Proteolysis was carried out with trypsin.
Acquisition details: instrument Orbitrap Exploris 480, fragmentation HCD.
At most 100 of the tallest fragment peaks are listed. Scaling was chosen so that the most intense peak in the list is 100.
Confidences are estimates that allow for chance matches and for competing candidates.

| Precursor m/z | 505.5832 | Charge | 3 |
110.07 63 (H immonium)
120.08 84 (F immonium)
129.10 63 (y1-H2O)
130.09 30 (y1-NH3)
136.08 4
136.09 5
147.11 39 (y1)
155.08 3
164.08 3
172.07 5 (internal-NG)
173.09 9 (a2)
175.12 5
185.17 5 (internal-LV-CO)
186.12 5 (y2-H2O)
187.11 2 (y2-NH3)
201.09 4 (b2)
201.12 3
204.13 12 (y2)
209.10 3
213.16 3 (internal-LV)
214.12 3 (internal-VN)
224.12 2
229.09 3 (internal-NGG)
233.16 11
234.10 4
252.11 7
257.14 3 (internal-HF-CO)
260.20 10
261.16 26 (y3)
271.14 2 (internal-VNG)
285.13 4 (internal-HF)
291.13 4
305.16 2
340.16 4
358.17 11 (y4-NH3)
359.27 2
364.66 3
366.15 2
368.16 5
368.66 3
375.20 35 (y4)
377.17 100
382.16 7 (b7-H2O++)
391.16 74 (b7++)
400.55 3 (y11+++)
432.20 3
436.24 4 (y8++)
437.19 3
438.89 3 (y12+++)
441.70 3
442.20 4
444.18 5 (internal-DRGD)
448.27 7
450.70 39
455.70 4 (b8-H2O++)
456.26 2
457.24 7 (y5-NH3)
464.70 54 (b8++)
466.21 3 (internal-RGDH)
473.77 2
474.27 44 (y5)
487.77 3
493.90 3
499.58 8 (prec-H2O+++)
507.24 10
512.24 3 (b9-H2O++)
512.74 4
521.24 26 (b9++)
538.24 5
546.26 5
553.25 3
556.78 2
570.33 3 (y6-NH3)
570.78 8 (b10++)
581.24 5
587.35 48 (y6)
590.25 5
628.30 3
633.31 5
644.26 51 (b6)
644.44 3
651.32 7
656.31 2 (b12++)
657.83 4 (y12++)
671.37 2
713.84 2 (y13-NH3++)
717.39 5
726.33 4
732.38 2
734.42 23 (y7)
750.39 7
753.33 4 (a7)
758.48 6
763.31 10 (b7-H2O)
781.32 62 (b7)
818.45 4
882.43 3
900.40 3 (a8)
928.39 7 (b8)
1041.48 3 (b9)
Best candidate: AEDRGDHFLVNGGK (prob. 99%)
Intensity explained: 72% | Backbone bonds with an ion: 10 of 13